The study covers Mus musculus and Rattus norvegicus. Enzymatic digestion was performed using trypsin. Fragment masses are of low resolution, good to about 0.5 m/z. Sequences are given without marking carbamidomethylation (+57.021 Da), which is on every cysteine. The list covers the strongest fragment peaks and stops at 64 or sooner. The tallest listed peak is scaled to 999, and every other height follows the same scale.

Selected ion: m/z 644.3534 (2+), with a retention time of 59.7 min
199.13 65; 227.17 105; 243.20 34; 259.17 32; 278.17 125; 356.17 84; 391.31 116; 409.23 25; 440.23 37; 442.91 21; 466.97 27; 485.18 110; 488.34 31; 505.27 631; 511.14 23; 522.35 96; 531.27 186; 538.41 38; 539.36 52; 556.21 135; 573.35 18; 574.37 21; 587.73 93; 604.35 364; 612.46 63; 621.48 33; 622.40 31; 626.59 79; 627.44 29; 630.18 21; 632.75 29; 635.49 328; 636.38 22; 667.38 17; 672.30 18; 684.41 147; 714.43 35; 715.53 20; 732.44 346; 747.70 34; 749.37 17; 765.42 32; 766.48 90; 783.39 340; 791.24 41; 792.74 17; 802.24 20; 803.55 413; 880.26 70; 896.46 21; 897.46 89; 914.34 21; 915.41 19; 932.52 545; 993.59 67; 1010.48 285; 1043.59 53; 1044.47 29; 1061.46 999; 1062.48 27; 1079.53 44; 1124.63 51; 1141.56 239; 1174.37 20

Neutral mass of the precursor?
1286.692 Da, obtained as 2 × (m/z − 1.00728).

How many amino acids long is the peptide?
Length: 11 residues.

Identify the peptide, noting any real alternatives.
{"LLEEAQVNIMK": "confident, 99%"}

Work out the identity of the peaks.
y9 = 1061.46 | y4 = 505.27 | y8 = 932.52 | y7 = 803.55 | y5 = 604.35 | y6 = 732.44 | b7 = 783.39 | p-H2O++ = 635.49 | b9 = 1010.48 | b10 = 1141.56 | y9++ = 531.27 | b6 = 684.41 | b5 = 556.21 | y2 = 278.17 | y3 = 391.31 | b4 = 485.18 | b2 = 227.17 | y9-H2O++ = 522.35 | y10++ = 587.73 | b7-NH3 = 766.48 | b8 = 897.46 | b3 = 356.17 | b9-NH3 = 993.59 | a2 = 199.13 | y9-H2O = 1043.59 | b10-NH3 = 1124.63 | b5-H2O = 538.41 | y6-H2O = 714.43 | b7-H2O = 765.42 | y4-NH3 = 488.34 | y9 iso1 = 1062.48 | y8++ = 466.97 | y6-H2O iso1 = 715.53 | b6-NH3 = 667.38

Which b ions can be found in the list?
b2, b3, b4, b5, b6, b7, b8, b9 and b10.

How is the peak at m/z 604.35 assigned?
Ion: y5. m/z: 604.35. Corresponds to the last 5 residues (VNIMK), charge 1+.

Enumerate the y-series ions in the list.
y2, y3, y4, y5, y6, y7, y8, y9 and y10.

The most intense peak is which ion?
The ion at m/z 1061.46 is y9, corresponding to the last 9 residues (EEAQVNIMK), charge 1+.